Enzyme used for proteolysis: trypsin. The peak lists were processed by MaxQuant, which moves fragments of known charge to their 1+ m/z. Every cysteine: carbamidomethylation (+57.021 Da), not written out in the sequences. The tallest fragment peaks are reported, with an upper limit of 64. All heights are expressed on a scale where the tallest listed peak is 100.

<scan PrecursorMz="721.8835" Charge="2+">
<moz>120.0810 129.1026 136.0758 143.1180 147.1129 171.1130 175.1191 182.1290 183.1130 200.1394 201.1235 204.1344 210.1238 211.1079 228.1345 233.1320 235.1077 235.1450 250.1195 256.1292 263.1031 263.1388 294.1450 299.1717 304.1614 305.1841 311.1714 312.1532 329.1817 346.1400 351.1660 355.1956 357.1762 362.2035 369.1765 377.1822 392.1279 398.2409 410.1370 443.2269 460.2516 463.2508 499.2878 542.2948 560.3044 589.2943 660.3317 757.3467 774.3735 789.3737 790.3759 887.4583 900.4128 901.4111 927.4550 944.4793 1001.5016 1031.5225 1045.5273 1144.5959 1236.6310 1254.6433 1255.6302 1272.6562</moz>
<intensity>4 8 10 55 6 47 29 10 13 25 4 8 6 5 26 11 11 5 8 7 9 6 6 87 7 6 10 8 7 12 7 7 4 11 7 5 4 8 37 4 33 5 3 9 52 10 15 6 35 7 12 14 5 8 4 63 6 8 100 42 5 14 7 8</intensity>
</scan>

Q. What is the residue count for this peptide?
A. It has 14 residues.

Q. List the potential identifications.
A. AVQVTGLNAEGVER
How sure: 0.99

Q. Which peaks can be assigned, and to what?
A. y1 175.1191, y2 304.1614, y4 460.2516, y5 589.2943, y6 660.3317, y7 774.3735, y8 887.4583, y9 944.4793, y10 1045.5273, y11 1144.5959, y12 1272.6562, b2 171.1130, b3 299.1717, b4 398.2409, b5 499.2878, y4-NH3 443.2269, y7-NH3 757.3467, y9-NH3 927.4550, y12-H2O 1254.6433, y12-NH3 1255.6302, a2 143.1180, VT-H2O internal 183.1130, VQ-CO internal 200.1394, VT internal 201.1235, VQ internal 228.1345, QVT-H2O internal 311.1714, QVT internal 329.1817, AEGV internal 357.1762

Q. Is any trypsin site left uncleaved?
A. No missed cleavages.

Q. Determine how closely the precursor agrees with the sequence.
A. The computed m/z is 721.8835; the error is therefore 0.0 ppm.